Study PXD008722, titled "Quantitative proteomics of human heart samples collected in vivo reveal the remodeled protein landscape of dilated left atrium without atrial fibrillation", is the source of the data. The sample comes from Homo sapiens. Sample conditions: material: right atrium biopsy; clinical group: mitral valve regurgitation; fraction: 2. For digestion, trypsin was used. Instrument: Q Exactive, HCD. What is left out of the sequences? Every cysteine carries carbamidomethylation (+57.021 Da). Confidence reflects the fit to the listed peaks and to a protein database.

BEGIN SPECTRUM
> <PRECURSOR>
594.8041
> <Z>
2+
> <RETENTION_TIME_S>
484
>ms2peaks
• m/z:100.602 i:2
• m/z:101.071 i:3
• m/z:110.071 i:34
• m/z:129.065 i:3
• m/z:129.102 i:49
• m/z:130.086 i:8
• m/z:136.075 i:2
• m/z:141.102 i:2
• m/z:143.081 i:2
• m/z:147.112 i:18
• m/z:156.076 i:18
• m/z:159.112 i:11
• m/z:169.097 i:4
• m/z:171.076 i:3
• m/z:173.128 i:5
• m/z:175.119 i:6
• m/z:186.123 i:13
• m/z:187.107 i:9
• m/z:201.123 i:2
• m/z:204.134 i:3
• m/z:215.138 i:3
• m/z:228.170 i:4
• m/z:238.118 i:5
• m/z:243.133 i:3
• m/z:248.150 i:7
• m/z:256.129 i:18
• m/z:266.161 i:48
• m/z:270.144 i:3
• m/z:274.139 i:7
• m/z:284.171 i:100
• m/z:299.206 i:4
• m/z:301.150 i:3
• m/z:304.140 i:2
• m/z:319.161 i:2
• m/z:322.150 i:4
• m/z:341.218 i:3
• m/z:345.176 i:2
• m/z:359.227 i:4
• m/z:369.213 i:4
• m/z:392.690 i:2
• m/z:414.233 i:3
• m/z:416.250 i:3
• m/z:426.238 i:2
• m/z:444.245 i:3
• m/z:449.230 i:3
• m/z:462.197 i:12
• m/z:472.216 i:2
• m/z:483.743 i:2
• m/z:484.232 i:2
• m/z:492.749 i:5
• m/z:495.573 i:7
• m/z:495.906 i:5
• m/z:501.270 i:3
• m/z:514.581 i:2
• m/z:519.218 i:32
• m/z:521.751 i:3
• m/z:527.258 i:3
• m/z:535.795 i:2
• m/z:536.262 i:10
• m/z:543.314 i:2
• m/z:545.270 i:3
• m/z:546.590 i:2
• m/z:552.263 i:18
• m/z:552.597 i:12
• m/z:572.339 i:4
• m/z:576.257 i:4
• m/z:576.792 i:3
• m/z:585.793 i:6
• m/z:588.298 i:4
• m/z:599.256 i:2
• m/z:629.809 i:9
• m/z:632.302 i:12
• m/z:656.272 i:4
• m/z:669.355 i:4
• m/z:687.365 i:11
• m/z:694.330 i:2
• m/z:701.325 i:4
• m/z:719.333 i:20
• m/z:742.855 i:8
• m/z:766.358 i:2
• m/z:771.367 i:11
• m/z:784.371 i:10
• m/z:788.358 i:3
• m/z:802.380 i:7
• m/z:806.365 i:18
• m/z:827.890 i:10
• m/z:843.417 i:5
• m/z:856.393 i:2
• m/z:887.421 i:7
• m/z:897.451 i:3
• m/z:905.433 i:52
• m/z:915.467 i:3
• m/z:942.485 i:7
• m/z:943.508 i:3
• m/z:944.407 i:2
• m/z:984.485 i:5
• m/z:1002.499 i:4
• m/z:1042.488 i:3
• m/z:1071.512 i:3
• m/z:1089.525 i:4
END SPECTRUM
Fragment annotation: [(110.071, "immonium H"), (129.102, "y(1)-H2O"), (130.086, "y(1)-NH3"), (147.112, "y(1)"), (159.112, "a(2)"), (169.097, "b(2)-H2O"), (173.128, "int. SL-CO"), (186.123, "int. GK"), (187.107, "b(2)"), (201.123, "int. SL"), (256.129, "b(3)-H2O"), (266.161, "y(2)-H2O"), (274.139, "b(3)"), (284.171, "y(2)"), (299.206, "int. LGK"), (301.150, "int. GKD"), (345.176, "int. SSLG"), (369.213, "b(4)-H2O"), (392.690, "y(6)-H2O(2+)"), (414.233, "int. LGKD"), (416.250, "a(5)"), (426.238, "b(5)-H2O"), (444.245, "b(5)"), (449.230, "y(7)-H2O(2+)"), (462.197, "int. KDW[Dioxidation]"), (484.232, "y(3)-H2O"), (492.749, "y(8)-H2O(2+)"), (519.218, "int. GKDW[Dioxidation]"), (521.751, "b(9)(2+)"), (536.262, "y(9)-H2O(2+)"), (545.270, "y(9)(2+)"), (572.339, "b(6)"), (585.793, "parent-H2O(2+)"), (599.256, "y(4)-H2O"), (669.355, "b(7)-H2O"), (687.365, "b(7)"), (784.371, "y(6)-H2O"), (802.380, "y(6)"), (887.421, "b(8)-H2O"), (897.451, "y(7)-H2O"), (905.433, "b(8)"), (915.467, "y(7)"), (984.485, "y(8)-H2O"), (1002.499, "y(8)"), (1042.488, "b(9)"), (1071.512, "y(9)-H2O"), (1089.525, "y(9)")]
Rank 1: VSSLGKDW[Dioxidation]HK, 90%
Elemental formula: C52H81N15O17
Theoretical neutral mass: 1187.5935 Da
Intensity explained: 66%
Bonds covered: 9 of 9
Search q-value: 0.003
From protein: Cysteine-rich protein 2 (CRIP2, P52943)
Species: Homo sapiens
Measured neutral mass: 1187.594 Da
Residues whose order the peaks leave open: none